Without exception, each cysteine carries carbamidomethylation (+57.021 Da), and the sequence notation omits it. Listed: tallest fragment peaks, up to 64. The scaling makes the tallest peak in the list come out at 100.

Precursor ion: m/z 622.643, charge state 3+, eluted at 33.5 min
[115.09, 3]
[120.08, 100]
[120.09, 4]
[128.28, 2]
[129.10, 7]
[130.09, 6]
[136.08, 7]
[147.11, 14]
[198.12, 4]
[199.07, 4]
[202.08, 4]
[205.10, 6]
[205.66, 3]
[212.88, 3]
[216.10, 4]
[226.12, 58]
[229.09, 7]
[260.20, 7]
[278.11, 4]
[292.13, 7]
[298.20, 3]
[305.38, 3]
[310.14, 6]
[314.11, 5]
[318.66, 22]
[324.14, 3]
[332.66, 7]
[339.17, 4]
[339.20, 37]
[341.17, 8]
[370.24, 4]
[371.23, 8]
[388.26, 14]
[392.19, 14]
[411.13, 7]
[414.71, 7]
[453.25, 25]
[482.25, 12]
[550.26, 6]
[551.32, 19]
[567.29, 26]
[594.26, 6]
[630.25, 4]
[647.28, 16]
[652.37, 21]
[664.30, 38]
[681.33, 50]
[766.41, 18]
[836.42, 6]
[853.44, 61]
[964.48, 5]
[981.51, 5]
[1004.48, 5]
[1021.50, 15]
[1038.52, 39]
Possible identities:
1) PQINNNFGQSNTYQLK (very strong)
Mods: none
Intensity explained: 81%
From protein: Transmembrane protease serine 11A (TMPRSS11A, Q6ZMR5)
Residues: 60-75
Taxon: Homo sapiens
Fragment annotation:
[115.09, 3] ?
[120.08, 100] imm. F
[120.09, 4] ?
[128.28, 2] ?
[129.10, 7] y1-H2O+
[130.09, 6] y1-NH3+
[136.08, 7] imm. Y
[147.11, 14] y1+
[198.12, 4] a2+
[199.07, 4] ?
[202.08, 4] int. SN
[205.10, 6] ?
[205.66, 3] ?
[212.88, 3] ?
[216.10, 4] int. QS
[226.12, 58] b2+
[229.09, 7] int. NN
[260.20, 7] y2+
[278.11, 4] ?
[292.13, 7] int. YQ
[298.20, 3] ?
[305.38, 3] ?
[310.14, 6] ?
[314.11, 5] ?
[318.66, 22] ?
[324.14, 3] ?
[332.66, 7] ?
[339.17, 4] ?
[339.20, 37] b3+
[341.17, 8] ?
[370.24, 4] y3-H2O+
[371.23, 8] y3-NH3+
[388.26, 14] y3+
[392.19, 14] ?
[411.13, 7] ?
[414.71, 7] ?
[453.25, 25] b4+
[482.25, 12] y8-H2O++
[550.26, 6] b5-NH3+
[551.32, 19] y4+
[567.29, 26] b5+
[594.26, 6] ?
[630.25, 4] ?
[647.28, 16] ?
[652.37, 21] y5+
[664.30, 38] b6-NH3+
[681.33, 50] b6+
[766.41, 18] y6+
[836.42, 6] y7-NH3+
[853.44, 61] y7+
[964.48, 5] y8-NH3+
[981.51, 5] y8+
[1004.48, 5] ?
[1021.50, 15] y9-NH3+
[1038.52, 39] y9+

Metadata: The origin of the sample is Homo sapiens. Fragmentation was done with HCD.